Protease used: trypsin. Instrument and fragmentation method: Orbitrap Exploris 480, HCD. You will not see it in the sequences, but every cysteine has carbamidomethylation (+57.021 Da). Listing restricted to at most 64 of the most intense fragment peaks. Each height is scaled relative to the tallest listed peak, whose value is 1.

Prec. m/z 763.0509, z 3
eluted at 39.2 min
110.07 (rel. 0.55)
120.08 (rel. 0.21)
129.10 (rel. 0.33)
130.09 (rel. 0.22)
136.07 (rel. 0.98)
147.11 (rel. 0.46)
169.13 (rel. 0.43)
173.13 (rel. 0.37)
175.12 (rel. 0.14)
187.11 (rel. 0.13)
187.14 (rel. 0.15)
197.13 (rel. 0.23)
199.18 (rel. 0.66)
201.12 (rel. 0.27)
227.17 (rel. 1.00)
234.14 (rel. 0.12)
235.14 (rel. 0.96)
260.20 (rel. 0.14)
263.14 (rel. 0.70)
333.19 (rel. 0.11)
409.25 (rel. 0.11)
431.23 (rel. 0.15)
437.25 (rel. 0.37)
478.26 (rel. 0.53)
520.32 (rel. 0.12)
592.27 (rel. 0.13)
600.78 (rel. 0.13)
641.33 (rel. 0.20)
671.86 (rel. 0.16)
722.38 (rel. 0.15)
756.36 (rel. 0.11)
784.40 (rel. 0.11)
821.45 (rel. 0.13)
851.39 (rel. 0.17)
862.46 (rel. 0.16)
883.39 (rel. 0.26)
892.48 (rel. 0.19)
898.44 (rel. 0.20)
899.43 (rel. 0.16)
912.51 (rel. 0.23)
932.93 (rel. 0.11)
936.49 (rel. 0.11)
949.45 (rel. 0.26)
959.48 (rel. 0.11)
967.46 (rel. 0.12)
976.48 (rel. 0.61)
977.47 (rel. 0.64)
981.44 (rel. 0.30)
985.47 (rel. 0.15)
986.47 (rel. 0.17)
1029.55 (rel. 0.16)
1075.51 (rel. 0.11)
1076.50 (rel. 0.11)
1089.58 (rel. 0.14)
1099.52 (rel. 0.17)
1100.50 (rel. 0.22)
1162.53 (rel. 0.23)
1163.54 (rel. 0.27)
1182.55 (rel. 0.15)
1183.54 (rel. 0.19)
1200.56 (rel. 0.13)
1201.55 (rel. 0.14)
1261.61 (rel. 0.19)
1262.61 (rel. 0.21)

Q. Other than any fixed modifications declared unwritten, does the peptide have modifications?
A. Yes. What should be reported: oxidation on M12.

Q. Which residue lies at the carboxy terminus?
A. R, arginine.

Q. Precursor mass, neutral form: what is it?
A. With 1.00728 as the proton mass, (m/z − 1.00728) × 3 = 2286.131 Da.

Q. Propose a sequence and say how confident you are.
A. ILVPVDGSENSM[Oxidation]HAVEFIASR 0.99

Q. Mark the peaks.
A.
ion	m/z
y1 +R	175.12
y3 +AS	333.19
y6 +EFI	722.38
y7 +V	821.45
y8 +A	892.48
y9 +H	1029.55
y16^2	883.39
y17^2 +V	932.93
y18^2 +P	981.44
b2 +IL	227.17
y16-64^2	851.39
y18-64^2	949.45
a2	199.18
H immonium	110.07
F immonium	120.08